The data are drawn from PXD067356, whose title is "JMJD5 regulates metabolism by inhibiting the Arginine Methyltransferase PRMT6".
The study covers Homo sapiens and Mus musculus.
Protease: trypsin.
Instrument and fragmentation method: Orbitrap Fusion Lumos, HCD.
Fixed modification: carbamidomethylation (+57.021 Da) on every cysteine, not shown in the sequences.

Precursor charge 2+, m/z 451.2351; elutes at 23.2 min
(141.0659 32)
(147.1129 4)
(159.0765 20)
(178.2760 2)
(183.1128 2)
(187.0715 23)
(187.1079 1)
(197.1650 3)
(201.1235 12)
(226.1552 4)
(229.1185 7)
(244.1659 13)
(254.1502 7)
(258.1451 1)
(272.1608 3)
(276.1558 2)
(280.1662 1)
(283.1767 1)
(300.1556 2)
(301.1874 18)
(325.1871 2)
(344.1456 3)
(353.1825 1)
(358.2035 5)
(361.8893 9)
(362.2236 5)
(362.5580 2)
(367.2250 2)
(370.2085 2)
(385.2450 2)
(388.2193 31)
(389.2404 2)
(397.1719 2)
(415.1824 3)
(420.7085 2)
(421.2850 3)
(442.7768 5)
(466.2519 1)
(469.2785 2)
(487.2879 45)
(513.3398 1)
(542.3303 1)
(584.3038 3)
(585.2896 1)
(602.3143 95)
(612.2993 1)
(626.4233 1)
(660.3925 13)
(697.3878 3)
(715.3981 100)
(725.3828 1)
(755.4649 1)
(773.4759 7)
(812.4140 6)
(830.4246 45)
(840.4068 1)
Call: no peptide assigned